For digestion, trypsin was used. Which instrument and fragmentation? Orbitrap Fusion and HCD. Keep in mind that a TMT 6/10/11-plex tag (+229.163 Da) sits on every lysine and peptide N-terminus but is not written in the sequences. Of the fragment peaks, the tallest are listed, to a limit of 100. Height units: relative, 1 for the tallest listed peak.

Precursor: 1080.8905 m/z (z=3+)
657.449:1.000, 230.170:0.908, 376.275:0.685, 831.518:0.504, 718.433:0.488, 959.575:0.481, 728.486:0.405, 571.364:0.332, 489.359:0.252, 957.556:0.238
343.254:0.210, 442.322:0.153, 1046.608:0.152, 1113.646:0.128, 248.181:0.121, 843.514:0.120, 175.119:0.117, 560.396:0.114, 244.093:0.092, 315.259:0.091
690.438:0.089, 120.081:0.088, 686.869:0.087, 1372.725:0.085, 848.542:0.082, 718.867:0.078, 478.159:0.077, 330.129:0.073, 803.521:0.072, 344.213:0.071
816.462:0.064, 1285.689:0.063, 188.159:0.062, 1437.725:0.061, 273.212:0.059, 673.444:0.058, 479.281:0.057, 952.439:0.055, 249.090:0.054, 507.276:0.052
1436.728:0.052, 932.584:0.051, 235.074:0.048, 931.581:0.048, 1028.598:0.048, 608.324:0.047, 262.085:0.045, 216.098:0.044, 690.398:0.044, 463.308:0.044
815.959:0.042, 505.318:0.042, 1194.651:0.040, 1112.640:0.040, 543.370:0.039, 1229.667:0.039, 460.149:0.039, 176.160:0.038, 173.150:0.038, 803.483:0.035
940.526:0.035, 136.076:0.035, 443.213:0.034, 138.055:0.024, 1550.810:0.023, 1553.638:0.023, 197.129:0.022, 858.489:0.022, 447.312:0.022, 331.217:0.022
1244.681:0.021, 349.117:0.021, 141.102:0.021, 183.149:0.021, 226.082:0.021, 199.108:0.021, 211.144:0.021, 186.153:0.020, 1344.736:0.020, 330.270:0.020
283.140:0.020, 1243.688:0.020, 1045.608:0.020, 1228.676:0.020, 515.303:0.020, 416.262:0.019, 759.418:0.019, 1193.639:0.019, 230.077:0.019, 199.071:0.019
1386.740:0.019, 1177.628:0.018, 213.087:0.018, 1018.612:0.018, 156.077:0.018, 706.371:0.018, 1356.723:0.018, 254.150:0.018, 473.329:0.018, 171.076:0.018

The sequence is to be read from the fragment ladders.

Since the precursor at m/z 1080.8905 has charge 3+, its neutral mass is 3239.650 Da.

Series: y; read from: C-terminus; start: water plus a proton (19.018):
y1 376.275: +357.257 = K(+229.16)
y2 489.359: +113.084 = L/I
y3 560.396: +71.037 = A
y4 657.449: +97.053 = P
y5 728.486: +71.037 = A
y6 843.514: +115.028 = D
y7 957.556: +114.042 = N
y? 1113.646: +156.090 = possibly R, or G + V (order not shown)
y? 1228.676: +115.030 = D
y? 1285.689: +57.013 = G
y? 1386.740: +101.051 = T
Interval from the last y ion to the full peptide (MH+): 1853.92 = a gap, left open

With a proton (1.007) as the starting point, the b ladder from the N-terminus reads:
b1 343.254: +342.247 = L/I with the terminal +229.16
b2 442.322: +99.068 = V
b3 571.364: +129.042 = E
b4 718.433: +147.069 = F
b5 831.518: +113.085 = L/I
b6 959.575: +128.057 = Q
b7 1046.608: +87.033 = S
b8 1193.639: +147.031 = M(+15.99)
b10 1436.728: +243.089 = possibly D + Q, or E + N, or G + W (order not shown)

Across the two ladders, b 1436.728 to the complement of y 1386.740: 418.20 = a gap, left open

That gives LVEFLQSM(ox)(243.089 Da)(418.20 Da)TGD(156.090 Da)NDAPALK; these steps do not settle the rest. Mass does not tell L from I, so L stands for either.

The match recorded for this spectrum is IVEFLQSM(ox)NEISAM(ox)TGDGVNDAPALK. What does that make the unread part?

NE weighs 243.086, for the gap of 243.089.
ISAM(ox) weighs 418.189, for the gap of 418.20.
GV weighs 156.090, for the gap of 156.090.
Peptide mass: 3239.646 Da (calculated).

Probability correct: 0.99
Peak assignments:
imm F 120.081
int QS 216.098
int NE-H2O 226.082
int ND 230.077
tag ion 230.170
int SM(ox) 235.074
int NE 244.093
int M(ox)T 249.090
int M(ox)N 262.085
a1 315.259
b1 343.254
int SM(ox)N 349.117
y1 376.275
b2 442.322
int SM(ox)NE 478.159
y7++ 479.281
y2 489.359
a3 543.370
y3 560.396
b3 571.364
y4 657.449
a4 690.438
b4 718.433
y5 728.486
a5 803.521
b5 831.518
y6 843.514
a6 931.581
a6 iso1 932.584
y7-NH3 940.526
y7 957.556
b6 959.575
a7 1018.612
b7-H2O 1028.598
b7 1046.608
y9 1113.646
b8 1193.639
y10 1228.676
b9-CH4SO 1243.688
y11 1285.689
b10-CH4SO 1372.725
y12 1386.740
b10 1436.728
b10 iso1 1437.725